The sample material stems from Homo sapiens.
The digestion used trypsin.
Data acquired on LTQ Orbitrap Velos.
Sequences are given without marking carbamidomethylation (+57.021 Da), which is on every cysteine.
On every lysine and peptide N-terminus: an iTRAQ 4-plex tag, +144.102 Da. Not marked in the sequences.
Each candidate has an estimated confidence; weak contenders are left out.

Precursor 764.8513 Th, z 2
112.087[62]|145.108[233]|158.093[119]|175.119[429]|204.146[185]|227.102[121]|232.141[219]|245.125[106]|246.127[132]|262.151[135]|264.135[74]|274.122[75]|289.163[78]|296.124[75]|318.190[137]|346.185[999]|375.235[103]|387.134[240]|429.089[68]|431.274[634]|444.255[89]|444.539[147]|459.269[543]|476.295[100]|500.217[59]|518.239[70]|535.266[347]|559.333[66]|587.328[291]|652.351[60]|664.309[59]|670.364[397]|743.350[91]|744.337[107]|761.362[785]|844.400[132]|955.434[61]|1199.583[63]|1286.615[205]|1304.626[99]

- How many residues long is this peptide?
  Residue count: 12.

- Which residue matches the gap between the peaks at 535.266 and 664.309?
  Subtraction gives 129.043, which matches the residue mass of glutamate (E) (129.043).

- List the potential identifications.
  SGGLQT[Phospho]PECLSR
Confidence: 0.99
Runners-up: none

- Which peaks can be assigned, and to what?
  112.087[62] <imm R-NH3>|145.108[233] <intact tag>|158.093[119] <y(1)-NH3>|175.119[429] <y(1)>|204.146[185] <a(1)>|227.102[121] <internal PE>|232.141[219] <b(1)>|245.125[106] <y(2)-NH3>|246.127[132] <internal CL-CO>|262.151[135] <y(2)>|264.135[74] <n/a>|274.122[75] <internal CL>|289.163[78] <b(2)>|296.124[75] <n/a>|318.190[137] <a(3)>|346.185[999] <b(3)>|375.235[103] <y(3)>|387.134[240] <internal PEC>|429.089[68] <n/a>|431.274[634] <a(4)>|444.255[89] <n/a>|444.539[147] <n/a>|459.269[543] <b(4)>|476.295[100] <n/a>|500.217[59] <internal PECL>|518.239[70] <y(4)-NH3>|535.266[347] <y(4)>|559.333[66] <a(5)>|587.328[291] <b(5)>|652.351[60] <n/a>|664.309[59] <y(5)>|670.364[397] <b(6)-H3PO4>|743.350[91] <y(6)-H2O>|744.337[107] <y(6)-NH3>|761.362[785] <y(6)>|844.400[132] <y(7)-H3PO4>|955.434[61] <n/a>|1199.583[63] <y(11)-H3PO4>|1286.615[205] <n/a>|1304.626[99] <n/a>

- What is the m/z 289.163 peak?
  The signal at m/z 289.163 is annotated b(2): the first 2 residues (SG), charge 1+.

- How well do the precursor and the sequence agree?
  With a calculated m/z of 764.8510, the error comes to +0.4 ppm.

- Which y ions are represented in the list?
  y1, y2, y3, y4, y5 and y6.

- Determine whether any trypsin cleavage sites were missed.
  Zero missed sites.